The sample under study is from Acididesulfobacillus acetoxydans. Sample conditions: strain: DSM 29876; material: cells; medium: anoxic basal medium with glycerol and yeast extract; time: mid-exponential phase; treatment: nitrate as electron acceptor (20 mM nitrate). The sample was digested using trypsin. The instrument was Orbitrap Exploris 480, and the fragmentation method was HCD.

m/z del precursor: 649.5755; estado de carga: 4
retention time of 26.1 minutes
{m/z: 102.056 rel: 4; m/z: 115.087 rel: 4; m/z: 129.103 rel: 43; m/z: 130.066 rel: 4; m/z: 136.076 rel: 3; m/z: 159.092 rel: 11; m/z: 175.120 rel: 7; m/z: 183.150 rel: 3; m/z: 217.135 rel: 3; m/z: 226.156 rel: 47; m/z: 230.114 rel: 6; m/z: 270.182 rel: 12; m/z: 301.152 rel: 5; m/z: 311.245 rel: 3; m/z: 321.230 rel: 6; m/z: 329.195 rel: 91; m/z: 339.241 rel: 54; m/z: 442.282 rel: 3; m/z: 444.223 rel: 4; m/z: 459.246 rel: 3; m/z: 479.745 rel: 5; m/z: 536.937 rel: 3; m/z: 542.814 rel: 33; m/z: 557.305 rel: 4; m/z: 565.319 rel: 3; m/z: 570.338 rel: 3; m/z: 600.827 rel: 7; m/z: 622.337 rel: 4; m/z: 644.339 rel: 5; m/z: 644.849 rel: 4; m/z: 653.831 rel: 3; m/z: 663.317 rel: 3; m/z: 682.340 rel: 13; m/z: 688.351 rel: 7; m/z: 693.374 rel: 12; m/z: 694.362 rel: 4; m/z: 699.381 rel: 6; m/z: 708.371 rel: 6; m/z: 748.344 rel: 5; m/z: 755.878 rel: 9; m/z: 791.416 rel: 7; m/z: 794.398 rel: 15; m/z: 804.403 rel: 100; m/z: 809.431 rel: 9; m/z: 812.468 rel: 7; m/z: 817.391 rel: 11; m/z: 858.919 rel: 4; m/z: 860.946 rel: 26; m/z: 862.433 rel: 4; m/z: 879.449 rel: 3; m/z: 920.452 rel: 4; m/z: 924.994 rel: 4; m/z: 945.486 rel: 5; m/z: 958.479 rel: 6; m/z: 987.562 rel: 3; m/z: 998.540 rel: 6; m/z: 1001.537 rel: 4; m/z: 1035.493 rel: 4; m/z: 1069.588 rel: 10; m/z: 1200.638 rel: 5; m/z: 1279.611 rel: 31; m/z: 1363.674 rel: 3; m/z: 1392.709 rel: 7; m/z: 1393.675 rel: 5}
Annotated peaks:
175.120,y(1) +R
663.317,y(5)
791.416,y(6) +K
1200.638,y(10)
600.827,y(10)^2+
644.339,y(11)^2+ +S
708.371,y(13)^2+ +GA
794.398,y(15)^2+ +GD
858.919,y(16)^2+ +E
565.319,b(6)
622.337,b(7) +G
693.374,b(8) +A
879.449,b(9) +W
699.381,y(13)-H2O^2+
958.479,b(20)-NH3^2+
102.056,immonium E
159.092,immonium W
Best match: VHSAGIGAWEGDGASPQALKVMEER [90%]
Precursor error: +7.0 ppm; Intensity explained: 15%; Bond coverage: 11 of 24; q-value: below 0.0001; Source protein: Protein-tyrosine-phosphatase (DEACI_0369, A0A8S0WE07); Order not fixed by the main ion series: V1-I6, G11-D12, G13-A14, P16-L19, V21-E24
Probable co-eluting peptide: PKIPFGPTYKEMLDPGR, charge 3, m/z 649.35; its peaks: b(2) 226.156, y(3) 329.195, b(3) 339.241, y(4) 444.223, y(5) 557.305, y(6) 688.351, y(7) 817.391, y(8) 945.486, y(12) 1363.674